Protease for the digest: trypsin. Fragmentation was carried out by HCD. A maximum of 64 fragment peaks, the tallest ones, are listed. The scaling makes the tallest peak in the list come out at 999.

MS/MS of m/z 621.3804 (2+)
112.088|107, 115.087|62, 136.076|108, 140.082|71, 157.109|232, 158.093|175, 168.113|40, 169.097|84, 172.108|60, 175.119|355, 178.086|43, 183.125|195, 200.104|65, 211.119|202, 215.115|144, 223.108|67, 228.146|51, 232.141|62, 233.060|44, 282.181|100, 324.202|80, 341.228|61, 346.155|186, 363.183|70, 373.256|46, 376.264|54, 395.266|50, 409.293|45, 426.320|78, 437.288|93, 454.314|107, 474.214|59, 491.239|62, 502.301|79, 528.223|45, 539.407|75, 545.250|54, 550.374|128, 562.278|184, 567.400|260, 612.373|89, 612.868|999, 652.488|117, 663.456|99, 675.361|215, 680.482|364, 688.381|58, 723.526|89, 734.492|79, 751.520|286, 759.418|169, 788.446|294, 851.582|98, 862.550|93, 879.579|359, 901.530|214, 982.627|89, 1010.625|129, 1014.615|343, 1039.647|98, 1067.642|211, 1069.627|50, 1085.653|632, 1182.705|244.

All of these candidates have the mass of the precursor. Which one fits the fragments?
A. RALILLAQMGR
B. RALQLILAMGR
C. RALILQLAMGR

A - RALILLAQMGR. b and y ion matches: 20 for A, 11 for B and 15 for C.

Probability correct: 99%
Assignments:
112.088 immonium R-NH3
157.109 y1-H2O
158.093 y1-NH3
172.108 internal-AQ-CO
175.119 y1
200.104 internal-AQ
211.119 b2-NH3
215.115 y2-NH3
228.146 b2
232.141 y2
324.202 b3-NH3
341.228 b3
346.155 y3-NH3
363.183 y3
376.264 b7 2+
426.320 a4
437.288 b4-NH3
454.314 b4
474.214 y4-NH3
491.239 y4
539.407 a5
545.250 y5-NH3
550.374 b5-NH3
562.278 y5
567.400 b5
612.373 p-H2O 2+
612.868 p-NH3 2+
652.488 a6
663.456 b6-NH3
675.361 y6
680.482 b6
723.526 a7
734.492 b7-NH3
751.520 b7
788.446 y7
851.582 a8
862.550 b8-NH3
879.579 b8
901.530 y8
982.627 a9
1010.625 b9
1014.615 y9
1039.647 a10
1067.642 b10
1085.653 y10